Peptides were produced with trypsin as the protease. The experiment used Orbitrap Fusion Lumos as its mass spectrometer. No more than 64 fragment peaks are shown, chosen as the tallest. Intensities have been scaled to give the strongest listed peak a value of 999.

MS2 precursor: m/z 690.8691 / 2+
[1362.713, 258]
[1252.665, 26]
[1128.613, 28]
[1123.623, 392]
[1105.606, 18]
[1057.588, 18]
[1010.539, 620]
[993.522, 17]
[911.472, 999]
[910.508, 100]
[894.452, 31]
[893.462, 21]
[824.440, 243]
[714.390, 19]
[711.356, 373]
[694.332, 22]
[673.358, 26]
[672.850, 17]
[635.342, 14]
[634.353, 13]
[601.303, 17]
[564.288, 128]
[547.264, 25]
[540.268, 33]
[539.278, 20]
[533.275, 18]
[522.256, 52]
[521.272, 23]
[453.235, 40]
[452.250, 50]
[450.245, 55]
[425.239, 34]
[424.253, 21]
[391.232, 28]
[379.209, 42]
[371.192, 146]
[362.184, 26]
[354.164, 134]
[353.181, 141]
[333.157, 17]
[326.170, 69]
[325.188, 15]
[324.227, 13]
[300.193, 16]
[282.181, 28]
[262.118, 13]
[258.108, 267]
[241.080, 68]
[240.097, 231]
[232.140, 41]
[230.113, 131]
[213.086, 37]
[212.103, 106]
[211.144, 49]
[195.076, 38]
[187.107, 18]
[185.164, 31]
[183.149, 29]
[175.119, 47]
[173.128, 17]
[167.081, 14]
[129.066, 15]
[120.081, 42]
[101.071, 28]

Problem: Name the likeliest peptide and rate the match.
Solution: {"QEIVSLFNAFGR": 0.99}

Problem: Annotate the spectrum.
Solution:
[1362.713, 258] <unknown>
[1252.665, 26] <y11+>
[1128.613, 28] <unknown>
[1123.623, 392] <y10+>
[1105.606, 18] <y10-H2O+>
[1057.588, 18] <unknown>
[1010.539, 620] <y9+>
[993.522, 17] <y9-NH3+>
[911.472, 999] <y8+>
[910.508, 100] <unknown>
[894.452, 31] <y8-NH3+>
[893.462, 21] <y8-H2O+>
[824.440, 243] <y7+>
[714.390, 19] <unknown>
[711.356, 373] <y6+>
[694.332, 22] <y6-NH3+>
[673.358, 26] <unknown>
[672.850, 17] <unknown>
[635.342, 14] <unknown>
[634.353, 13] <unknown>
[601.303, 17] <unknown>
[564.288, 128] <y5+>
[547.264, 25] <y5-NH3+>
[540.268, 33] <b5-NH3+>
[539.278, 20] <b5-H2O+>
[533.275, 18] <unknown>
[522.256, 52] <unknown>
[521.272, 23] <unknown>
[453.235, 40] <b4-NH3+>
[452.250, 50] <b4-H2O+>
[450.245, 55] <y4+>
[425.239, 34] <unknown>
[424.253, 21] <unknown>
[391.232, 28] <unknown>
[379.209, 42] <y3+>
[371.192, 146] <b3+>
[362.184, 26] <y3-NH3+>
[354.164, 134] <b3-NH3+>
[353.181, 141] <b3-H2O+>
[333.157, 17] <internal FNA>
[326.170, 69] <unknown>
[325.188, 15] <unknown>
[324.227, 13] <unknown>
[300.193, 16] <internal IVS>
[282.181, 28] <internal IVS-H2O>
[262.118, 13] <internal FN>
[258.108, 267] <b2+>
[241.080, 68] <b2-NH3+>
[240.097, 231] <b2-H2O+>
[232.140, 41] <y2+>
[230.113, 131] <a2+>
[213.086, 37] <unknown>
[212.103, 106] <unknown>
[211.144, 49] <unknown>
[195.076, 38] <unknown>
[187.107, 18] <internal VS>
[185.164, 31] <unknown>
[183.149, 29] <unknown>
[175.119, 47] <y1+>
[173.128, 17] <unknown>
[167.081, 14] <unknown>
[129.066, 15] <unknown>
[120.081, 42] <imm. F>
[101.071, 28] <a1+>

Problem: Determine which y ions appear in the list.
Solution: y1, y2, y3, y4, y5, y6, y7, y8, y9, y10 and y11.

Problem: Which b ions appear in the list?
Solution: b2 and b3.

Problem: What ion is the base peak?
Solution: The ion observed at m/z 911.472 is y8+. It represents the last 8 residues (SLFNAFGR), charge 1+.

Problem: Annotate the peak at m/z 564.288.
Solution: m/z 564.288, ion y5+, the last 5 residues (NAFGR), charge 1+.